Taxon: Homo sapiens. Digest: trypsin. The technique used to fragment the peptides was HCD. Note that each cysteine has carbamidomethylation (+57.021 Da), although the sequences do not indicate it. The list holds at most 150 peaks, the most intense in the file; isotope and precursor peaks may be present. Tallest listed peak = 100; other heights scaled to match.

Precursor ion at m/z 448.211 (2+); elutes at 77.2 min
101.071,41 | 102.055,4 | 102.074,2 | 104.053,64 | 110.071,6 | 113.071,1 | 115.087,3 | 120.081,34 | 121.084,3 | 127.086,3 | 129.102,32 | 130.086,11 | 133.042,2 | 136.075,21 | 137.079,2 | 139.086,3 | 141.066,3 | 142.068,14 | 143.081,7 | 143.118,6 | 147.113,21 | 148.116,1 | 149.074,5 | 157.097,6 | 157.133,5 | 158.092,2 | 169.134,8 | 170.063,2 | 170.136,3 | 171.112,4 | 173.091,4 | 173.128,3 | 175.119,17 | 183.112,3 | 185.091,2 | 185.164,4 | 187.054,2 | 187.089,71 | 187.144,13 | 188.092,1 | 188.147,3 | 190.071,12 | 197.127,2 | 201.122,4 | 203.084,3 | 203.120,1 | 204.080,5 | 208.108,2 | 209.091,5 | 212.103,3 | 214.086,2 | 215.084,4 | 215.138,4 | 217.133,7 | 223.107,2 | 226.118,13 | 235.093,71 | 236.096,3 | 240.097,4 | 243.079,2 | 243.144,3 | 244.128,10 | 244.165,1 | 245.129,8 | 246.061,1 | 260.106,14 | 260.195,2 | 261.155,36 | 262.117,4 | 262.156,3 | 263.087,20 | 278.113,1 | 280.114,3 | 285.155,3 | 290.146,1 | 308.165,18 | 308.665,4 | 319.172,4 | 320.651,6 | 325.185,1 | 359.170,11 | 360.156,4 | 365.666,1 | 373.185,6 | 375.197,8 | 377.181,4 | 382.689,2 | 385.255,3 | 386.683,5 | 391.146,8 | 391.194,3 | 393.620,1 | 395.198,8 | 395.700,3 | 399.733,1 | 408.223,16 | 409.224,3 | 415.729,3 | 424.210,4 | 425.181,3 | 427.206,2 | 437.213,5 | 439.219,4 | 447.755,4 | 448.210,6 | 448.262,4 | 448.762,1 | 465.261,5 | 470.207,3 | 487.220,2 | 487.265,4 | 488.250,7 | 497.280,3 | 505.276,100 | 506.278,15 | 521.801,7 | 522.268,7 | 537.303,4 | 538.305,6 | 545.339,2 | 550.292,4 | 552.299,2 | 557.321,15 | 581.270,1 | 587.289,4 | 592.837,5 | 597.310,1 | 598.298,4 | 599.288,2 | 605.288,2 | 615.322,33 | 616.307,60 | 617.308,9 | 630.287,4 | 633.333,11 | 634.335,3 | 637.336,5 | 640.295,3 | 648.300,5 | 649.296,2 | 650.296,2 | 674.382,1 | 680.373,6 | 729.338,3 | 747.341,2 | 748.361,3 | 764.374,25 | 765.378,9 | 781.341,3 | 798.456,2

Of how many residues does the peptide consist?
Its length is 7 residues.

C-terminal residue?
Lysine, i.e. K.

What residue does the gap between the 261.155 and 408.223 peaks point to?
Gap of 147.068 observed, consistent with residue mass 147.068 for phenylalanine (F).

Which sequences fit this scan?
* MMQPFNK, probability 99%

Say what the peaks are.
immonium Q	101.071
immonium Q 13C	102.074
immonium M	104.053
immonium F	120.081
immonium F 13C	121.084
y1-H2O	129.102
y1-NH3	130.086
y1	147.113
y1 13C	148.116
int PF-CO	217.133
int QP	226.118
a2	235.093
a2 13C	236.096
y2-H2O	243.144
y2-NH3	244.128
int PF	245.129
int MQ	260.106
y2	261.155
int FN	262.117
y2 13C	262.156
b2	263.087
int PFN	359.170
int QPF	373.185
y6(2+)	382.689
b3	391.146
y3-NH3	391.194
y3	408.223
y3 13C	409.224
parent(2+)	448.210
y4-H2O	487.265
y4-NH3	488.250
y4	505.276
y4 13C	506.278
y5-NH3	616.307
y5-NH3 13C	617.308
y5	633.333
y5 13C	634.335
y6-NH3	747.341
y6	764.374
y6 13C	765.378

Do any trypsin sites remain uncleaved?
None present.

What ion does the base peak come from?
The ion y4 accounts for m/z 505.276: the last 4 residues (PFNK), charge 1+.

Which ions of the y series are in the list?
y1, y2, y3, y4, y5 and y6.